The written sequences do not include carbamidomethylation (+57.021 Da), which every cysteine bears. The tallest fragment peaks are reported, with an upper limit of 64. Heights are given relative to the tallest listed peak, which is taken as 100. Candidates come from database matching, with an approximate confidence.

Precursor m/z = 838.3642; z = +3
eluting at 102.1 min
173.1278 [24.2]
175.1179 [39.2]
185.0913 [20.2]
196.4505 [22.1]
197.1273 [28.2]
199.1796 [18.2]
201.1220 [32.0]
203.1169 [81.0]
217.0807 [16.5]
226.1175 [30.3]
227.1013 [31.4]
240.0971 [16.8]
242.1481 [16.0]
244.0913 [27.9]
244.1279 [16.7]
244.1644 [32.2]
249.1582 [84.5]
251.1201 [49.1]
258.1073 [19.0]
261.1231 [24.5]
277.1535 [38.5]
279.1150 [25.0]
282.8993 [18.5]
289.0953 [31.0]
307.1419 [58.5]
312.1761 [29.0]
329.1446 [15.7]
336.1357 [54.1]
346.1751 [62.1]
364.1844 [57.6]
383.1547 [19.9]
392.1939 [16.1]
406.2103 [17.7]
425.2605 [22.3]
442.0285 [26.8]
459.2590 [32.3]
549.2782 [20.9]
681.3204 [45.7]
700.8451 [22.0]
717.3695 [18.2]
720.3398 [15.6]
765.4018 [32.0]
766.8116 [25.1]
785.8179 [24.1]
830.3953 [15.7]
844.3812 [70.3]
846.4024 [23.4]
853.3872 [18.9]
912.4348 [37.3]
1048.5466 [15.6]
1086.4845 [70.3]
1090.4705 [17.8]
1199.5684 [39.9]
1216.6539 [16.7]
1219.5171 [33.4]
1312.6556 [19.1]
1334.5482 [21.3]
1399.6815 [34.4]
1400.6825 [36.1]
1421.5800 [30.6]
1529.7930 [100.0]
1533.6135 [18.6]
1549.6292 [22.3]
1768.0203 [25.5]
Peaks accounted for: y1 (175.12), y2 (312.18), y3 (425.26), y5 (717.37), y6 (846.40), y8 (1090.47), y9 (1219.52), y10 (1334.55), y11 (1421.58), y12 (1549.63), b2 (279.12), b3 (336.14), y12-NH3²⁺ (766.81), a2 (251.12)
Candidates, best first:
1. FMGVCQLQQSDEDEEEYLHR, probability 0.99
PTMs: only the fixed ones
Calculated mass: 2512.0635 Da
Precursor error: +2.9 ppm
Intensity explained: 20%
Backbone bonds with an ion: 12 of 19
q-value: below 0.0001
Species: Sparus aurata
Precursor neutral mass: 2512.071 Da

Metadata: The origin of the sample is Sparus aurata. Experimental condition: material: skin mucus; treatment: repeated net-handling. The peptides come from proteins digested with trypsin. Instrument for these spectra: Q Exactive.